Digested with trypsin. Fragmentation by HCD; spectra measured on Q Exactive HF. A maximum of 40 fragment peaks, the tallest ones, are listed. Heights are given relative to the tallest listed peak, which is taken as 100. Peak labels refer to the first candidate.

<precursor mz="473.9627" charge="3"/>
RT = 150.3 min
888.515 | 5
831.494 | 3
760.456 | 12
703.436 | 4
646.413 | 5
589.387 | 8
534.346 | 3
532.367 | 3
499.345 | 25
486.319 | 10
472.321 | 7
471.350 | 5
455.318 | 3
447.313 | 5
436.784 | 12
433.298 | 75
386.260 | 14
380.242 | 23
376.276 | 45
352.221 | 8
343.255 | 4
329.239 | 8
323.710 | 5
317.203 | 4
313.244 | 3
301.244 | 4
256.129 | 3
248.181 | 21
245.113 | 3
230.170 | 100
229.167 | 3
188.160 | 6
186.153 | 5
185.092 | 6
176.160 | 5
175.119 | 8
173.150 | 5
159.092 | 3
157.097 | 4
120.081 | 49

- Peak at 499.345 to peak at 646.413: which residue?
  The spacing comes out at 147.068. That corresponds to phenylalanine (F), residue mass 147.068.

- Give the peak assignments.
  376.276 (y1 +K[TMT6plex]); 433.298 (y2 +G); 532.367 (y3 +V); 589.387 (y4 +G); 329.239 (b1 +[TMT6plex]-V); 386.260 (b2 +G); 499.345 (b3 +L); 646.413 (b4 +F); 703.436 (b5 +G); 760.456 (b6 +G); 831.494 (b7 +A); 888.515 (b8 +G); 301.244 (a1); 471.350 (a3); 157.097 (int GV); 120.081 (imm. F); 230.170 (tag ion)

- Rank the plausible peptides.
  [TMT6plex]-VGLFGGAGVGK[TMT6plex]
Probability: 99%

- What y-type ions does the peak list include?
  y1, y2, y3 and y4.

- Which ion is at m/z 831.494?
  Ion b7 is the peak at m/z 831.494: the first 7 residues (VGLFGGA), charge 1+.

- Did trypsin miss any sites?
  Count: 0.